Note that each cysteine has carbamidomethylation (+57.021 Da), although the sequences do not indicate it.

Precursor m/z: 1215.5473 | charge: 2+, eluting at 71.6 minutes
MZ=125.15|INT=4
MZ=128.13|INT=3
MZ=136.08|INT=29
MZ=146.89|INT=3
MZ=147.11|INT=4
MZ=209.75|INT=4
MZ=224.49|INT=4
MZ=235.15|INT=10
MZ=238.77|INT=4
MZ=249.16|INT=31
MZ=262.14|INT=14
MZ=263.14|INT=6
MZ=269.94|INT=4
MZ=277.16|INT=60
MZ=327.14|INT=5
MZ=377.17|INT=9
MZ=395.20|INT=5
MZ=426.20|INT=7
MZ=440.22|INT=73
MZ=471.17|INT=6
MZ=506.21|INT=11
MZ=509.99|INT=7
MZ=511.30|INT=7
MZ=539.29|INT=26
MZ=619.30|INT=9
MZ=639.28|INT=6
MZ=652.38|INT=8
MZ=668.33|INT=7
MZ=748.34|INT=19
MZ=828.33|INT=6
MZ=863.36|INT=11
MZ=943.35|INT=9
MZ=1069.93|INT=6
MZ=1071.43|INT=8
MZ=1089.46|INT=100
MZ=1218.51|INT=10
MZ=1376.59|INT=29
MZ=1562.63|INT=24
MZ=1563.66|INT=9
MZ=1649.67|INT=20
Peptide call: LYYVLESGEGTEPEDELEDDK (0.99)
PTMs: none | Calculated monoisotopic mass: 2429.0646 Da | Intensity explained: 85% | Neutral mass: 2429.080 Da | Order not shown by the fragments: L1-Y2, G8-E9, G10-T11, P13-E14
Identified fragments:
  1089.46 y9
  440.22 b3
  277.16 b2
  249.16 a2
  136.08 imm. Y
  1376.59 y12
  539.29 b4
  1562.63 y14
  1649.67 y15
  748.34 y6
  262.14 y2
  506.21 y4
  863.36 y7
  1218.51 y10
  235.15 YV-CO internal
  619.30 y5
  377.17 y3
  652.38 b5
  511.30 a4
  426.20 YYV internal
  263.14 YV internal
  327.14 YY internal
  147.11 y1

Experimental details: Sample from Homo sapiens. Proteins were cut into peptides with trypsin. The method of fragmentation was HCD.